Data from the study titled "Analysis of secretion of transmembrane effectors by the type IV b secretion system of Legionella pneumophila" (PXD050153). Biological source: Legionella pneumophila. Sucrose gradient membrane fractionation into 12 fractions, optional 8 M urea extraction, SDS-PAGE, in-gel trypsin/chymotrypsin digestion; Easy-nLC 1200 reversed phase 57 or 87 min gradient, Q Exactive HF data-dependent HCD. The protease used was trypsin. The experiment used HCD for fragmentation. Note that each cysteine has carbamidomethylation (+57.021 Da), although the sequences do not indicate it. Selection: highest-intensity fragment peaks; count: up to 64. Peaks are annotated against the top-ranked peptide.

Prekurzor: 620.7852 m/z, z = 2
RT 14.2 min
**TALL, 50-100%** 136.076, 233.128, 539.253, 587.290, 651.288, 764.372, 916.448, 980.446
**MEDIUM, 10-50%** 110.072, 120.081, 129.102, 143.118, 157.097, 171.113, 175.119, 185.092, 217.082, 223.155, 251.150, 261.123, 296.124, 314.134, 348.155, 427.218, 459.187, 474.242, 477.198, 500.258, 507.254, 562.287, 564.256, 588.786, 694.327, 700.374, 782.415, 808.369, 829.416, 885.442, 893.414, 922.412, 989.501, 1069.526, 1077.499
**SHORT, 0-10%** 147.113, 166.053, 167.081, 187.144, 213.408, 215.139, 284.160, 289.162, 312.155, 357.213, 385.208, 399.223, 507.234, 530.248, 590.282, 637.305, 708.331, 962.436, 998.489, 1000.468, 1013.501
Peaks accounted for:
* 175.119 = y1 +R
* 507.234 = y4 +GM(+15.99)Q
* 564.256 = y5 +G
* 651.288 = y6 +S
* 764.372 = y7 +L
* 893.414 = y8 +E
* 980.446 = y9 +S
* 1077.499 = y10 +P
* 539.253 = y10++
* 261.123 = b2 +YP
* 348.155 = b3 +S
* 477.198 = b4 +E
* 590.282 = b5 +L
* 500.258 = y5-CH4SO
* 587.290 = y6-CH4SO
* 700.374 = y7-CH4SO
* 829.416 = y8-CH4SO
* 916.448 = y9-CH4SO
* 962.436 = y9-H2O
* 1013.501 = y10-CH4SO
* 507.254 = y10-CH4SO++
* 530.248 = y10-H2O++
* 459.187 = b4-H2O
* 233.128 = a2
* 562.287 = a5
* 588.786 = parent-CH4SO++
* 157.097 = internal PS-CO
* 167.081 = internal PS-H2O
* 185.092 = internal PS
* 217.082 = internal SE
* 296.124 = internal PSE-H2O
* 314.134 = internal PSE
* 427.218 = internal PSEL
* 136.076 = imm(Y)
Sequence: YPSELSGGM(+15.99)QR
Chance of being right: 99%
Not ruled out: none close
Mods: oxidation on M9
Cleavages seen: 8 of 10
Neutral mass: 1239.556 Da